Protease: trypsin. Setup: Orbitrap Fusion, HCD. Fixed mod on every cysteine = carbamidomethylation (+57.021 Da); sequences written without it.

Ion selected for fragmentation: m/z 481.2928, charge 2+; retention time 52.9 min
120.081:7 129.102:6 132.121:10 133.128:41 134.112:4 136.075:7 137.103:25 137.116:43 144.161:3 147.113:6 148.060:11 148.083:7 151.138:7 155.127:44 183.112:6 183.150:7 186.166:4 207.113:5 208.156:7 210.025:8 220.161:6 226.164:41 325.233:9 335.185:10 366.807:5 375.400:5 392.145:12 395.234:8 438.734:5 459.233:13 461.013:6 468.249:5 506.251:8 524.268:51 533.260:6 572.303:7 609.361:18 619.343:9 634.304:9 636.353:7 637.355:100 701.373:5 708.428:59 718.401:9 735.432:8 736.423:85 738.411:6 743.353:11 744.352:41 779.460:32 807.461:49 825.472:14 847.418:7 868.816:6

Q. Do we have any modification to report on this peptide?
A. Affirmative: a heavy SILAC label on R1 and a heavy SILAC label on K8.

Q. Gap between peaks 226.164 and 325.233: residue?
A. Subtraction gives 99.069, which matches the residue mass of valine (V) (99.068).

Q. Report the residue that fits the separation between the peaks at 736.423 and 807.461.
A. The step is 71.038; alanine (A) has residue mass 71.037 and matches it.

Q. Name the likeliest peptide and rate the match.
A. R(+10.01)VEELVAK(+8.01)
Assignment confidence: 99%

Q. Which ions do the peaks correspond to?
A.
637.355,b5
736.423,b6
708.428,a6
524.268,b4
807.461,b7
155.127,y1
137.116,y1-H2O
226.164,y2
609.361,a5
619.343,b5-H2O
325.233,y3
208.156,y2-H2O